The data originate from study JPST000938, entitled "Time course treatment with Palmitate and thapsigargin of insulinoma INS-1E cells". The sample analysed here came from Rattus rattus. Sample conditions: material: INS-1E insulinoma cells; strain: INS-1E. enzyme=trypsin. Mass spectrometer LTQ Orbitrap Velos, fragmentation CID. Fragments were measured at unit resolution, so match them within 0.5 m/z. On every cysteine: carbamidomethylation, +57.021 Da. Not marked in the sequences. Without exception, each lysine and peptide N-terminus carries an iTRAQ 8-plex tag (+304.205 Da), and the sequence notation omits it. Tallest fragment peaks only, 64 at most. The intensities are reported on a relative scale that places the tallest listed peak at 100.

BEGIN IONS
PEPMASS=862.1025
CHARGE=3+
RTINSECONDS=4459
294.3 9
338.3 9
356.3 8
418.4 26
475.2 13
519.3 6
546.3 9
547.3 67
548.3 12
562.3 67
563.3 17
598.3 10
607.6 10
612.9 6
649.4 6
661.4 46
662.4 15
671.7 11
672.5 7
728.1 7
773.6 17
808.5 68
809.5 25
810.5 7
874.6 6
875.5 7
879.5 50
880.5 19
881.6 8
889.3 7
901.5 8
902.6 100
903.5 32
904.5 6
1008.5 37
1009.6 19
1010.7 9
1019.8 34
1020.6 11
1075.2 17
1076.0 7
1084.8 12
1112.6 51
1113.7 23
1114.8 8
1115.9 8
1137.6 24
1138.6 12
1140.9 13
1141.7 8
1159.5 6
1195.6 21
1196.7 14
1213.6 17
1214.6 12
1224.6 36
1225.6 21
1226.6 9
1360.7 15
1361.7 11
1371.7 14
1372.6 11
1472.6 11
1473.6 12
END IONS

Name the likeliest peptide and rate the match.
IEPEEPITFSEEAFVSHYR (99%)

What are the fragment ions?
y2 at 338.3; b1 at 418.4; y3 at 475.2; a2 at 519.3; b2 at 547.3; b2 13C at 548.3; y4 at 562.3; y4 13C at 563.3; b8²⁺ at 607.6; y10²⁺ at 612.9; y5 at 661.4; y5 13C at 662.4; y12-H2O²⁺ at 728.1; b4 at 773.6; y6 at 808.5; y6 13C at 809.5; a5 at 874.6; y7 at 879.5; y7 13C at 880.5; b13²⁺ at 889.3; b5 at 902.6; b5 13C at 903.5; y8 at 1008.5; y8 13C at 1009.6; y17²⁺ at 1019.8; y18-H2O²⁺ at 1075.2; b7 at 1112.6; b7 13C at 1113.7; y9 at 1137.6; y9 13C at 1138.6; b8-H2O at 1195.6; b8-H2O 13C at 1196.7; b8 at 1213.6; b8 13C at 1214.6; y10 at 1224.6; y10 13C at 1225.6; b9 at 1360.7; b9 13C at 1361.7; y11 at 1371.7; y11 13C at 1372.6; y12 at 1472.6

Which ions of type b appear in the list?
b1, b2, b4, b5, b7, b8, b9 and b13.

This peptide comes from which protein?
DENN domain containing 1A (Dennd1a, A0ABK0LPF5, Rattus norvegicus), residues 381 to 399.